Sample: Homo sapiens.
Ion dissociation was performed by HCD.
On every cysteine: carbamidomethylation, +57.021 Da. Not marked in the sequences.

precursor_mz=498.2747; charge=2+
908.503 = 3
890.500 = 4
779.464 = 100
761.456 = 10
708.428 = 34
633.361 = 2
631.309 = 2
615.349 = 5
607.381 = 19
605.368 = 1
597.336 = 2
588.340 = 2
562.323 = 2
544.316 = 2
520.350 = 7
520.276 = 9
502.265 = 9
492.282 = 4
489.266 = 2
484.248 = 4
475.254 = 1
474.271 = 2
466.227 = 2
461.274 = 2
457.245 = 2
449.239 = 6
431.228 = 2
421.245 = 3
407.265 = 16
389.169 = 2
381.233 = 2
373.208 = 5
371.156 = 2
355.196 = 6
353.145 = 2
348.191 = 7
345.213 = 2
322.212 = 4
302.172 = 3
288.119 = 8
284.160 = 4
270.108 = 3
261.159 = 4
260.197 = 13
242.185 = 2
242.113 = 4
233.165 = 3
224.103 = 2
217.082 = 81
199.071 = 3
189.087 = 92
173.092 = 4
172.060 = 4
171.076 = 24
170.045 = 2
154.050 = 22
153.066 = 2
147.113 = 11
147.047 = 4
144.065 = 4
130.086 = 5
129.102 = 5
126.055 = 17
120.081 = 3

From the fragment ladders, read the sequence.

The precursor at m/z 498.2747, charge 2+, has a neutral mass of 994.535 Da.

y series, read from the C-terminus, starting from water plus a proton (19.018):
y1 147.113: +128.095 = K
y2 260.197: +113.084 = L/I
y3 407.265: +147.068 = F
y4 520.350: +113.085 = L/I
y5 607.381: +87.031 = S
y6 708.428: +101.047 = T
y7 779.464: +71.036 = A
y8 908.503: +129.039 = E
Remaining mass between the last y ion and MH+: 87.04 = S

b-ion series, N-terminus onward, starting at 1.007 (a proton):
b2 217.082: +216.075 = a gap (could be D + T, or E + S, in either order)
b3 288.119: +71.037 = A
b4 389.169: +101.050 = T

Matched peptide: SEATSLFIK. Calculated mass: 994.534 Da. Telling L from I takes more than these masses.

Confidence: 0.99
Assigned peaks:
imm(F)	120.081
y1-H2O	129.102
y1-NH3	130.086
y1	147.113
int(AT)	173.092
a2	189.087
b2-H2O	199.071
b2	217.082
int(LF-CO)	233.165
y2-H2O	242.185
y2	260.197
int(LF)	261.159
b3-H2O	270.108
int(TSL-H2O)	284.160
b3	288.119
int(TSL)	302.172
int(SLF)	348.191
b4-H2O	371.156
int(ATSL)	373.208
y7-H2O^2	381.233
b4	389.169
y3	407.265
int(TSLF)	449.239
int(SLFI)	461.274
precursor-H2O^2	489.266
y4	520.350
y5	607.381
y6	708.428
y7-H2O	761.456
y7	779.464
y8-H2O	890.500
y8	908.503